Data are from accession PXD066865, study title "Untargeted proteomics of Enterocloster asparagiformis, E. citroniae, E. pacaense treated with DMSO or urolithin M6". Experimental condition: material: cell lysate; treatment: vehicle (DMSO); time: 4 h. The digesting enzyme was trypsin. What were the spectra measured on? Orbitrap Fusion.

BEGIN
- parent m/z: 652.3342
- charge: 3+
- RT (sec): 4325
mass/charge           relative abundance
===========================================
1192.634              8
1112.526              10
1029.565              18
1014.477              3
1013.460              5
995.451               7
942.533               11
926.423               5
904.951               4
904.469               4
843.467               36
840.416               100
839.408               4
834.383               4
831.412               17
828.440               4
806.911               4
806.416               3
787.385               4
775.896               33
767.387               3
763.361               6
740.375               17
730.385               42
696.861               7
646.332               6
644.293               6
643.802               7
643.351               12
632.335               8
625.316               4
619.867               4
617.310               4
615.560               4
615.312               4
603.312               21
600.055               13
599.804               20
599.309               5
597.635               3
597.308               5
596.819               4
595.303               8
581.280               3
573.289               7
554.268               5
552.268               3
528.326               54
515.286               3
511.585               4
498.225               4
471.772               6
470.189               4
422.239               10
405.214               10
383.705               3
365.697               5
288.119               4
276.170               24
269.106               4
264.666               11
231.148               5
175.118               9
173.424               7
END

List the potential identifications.
* FKEASEAYSVLSDPQKR (0.99)

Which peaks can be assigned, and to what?
840.42	y15^2
528.33	y4
730.39	y6
843.47	y7
775.90	y14^2
276.17	b2
603.31	y16^3
1029.57	y9
831.41	y15-H2O^2
740.38	y13^2
643.35	y5
264.67	y4^2
942.53	y8
405.21	b3
1112.53	b10
422.24	y7^2
175.12	y1
1192.63	y10
632.34	y11^2
995.45	b9-H2O
696.86	y12^2
763.36	b7
471.77	y8^2
646.33	p-H2O^3
1013.46	b9
365.70	y6^2
926.42	b8
498.23	b9-H2O^2
904.47	y16^2
288.12	EAS internal
596.82	y10^2
767.39	y14-NH3^2
515.29	y9^2